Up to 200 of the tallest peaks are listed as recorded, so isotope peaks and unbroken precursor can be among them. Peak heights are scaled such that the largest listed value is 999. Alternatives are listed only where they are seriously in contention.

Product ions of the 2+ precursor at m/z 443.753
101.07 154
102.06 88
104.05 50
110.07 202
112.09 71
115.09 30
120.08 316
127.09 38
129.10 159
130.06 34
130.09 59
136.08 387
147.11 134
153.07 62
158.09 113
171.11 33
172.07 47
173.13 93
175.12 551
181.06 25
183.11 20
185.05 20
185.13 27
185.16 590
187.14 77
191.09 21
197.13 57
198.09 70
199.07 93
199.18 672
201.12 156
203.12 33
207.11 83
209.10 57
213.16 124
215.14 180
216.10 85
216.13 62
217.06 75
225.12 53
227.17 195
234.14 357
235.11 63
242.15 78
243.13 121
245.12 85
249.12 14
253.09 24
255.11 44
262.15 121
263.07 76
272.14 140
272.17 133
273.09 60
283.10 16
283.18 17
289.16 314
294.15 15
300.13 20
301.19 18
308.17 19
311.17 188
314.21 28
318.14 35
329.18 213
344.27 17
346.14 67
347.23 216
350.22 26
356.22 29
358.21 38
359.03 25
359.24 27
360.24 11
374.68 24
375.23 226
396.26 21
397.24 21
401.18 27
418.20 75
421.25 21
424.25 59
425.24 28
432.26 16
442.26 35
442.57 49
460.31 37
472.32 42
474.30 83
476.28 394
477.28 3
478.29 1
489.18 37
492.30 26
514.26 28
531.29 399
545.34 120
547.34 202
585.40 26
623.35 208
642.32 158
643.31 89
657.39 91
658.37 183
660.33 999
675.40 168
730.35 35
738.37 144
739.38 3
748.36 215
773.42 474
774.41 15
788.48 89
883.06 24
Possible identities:
1) ILELENR	very high, 99%
PTMs: none | Molecular formula: C38H67N11O13 | Monoisotopic mass: 885.4920 Da | Share of listed intensity explained: 34% | Protein match: Solute-binding protein family 3/N-terminal domain-containing protein (HMPREF9195_01310, A0AA87TET8) | Protein positions: 93-99 | Observed mass: 885.491 Da | Residues the ladder does not order: none
Fragment matches:
175.12 y_1
289.16 y_2
418.20 y_3
531.29 y_4
660.33 y_5
773.42 y_6
227.17 b_2
356.22 b_3
158.09 y_1-NH3
272.14 y_2-NH3
401.18 y_3-NH3
514.26 y_4-NH3
642.32 y_5-H2O
199.18 a_2
102.06 imm E
112.09 imm R-NH3
774.41 y_6 iso1
Another precursor seems to contribute: VLQSIISK [z=2] - y_1 147.11, b_2 213.16, y_2 234.14, y_3 347.23, y_4 460.31, y_5 547.34, y_6 675.40, y_7 788.48

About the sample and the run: Digestion: trypsin. Spectra from Q Exactive.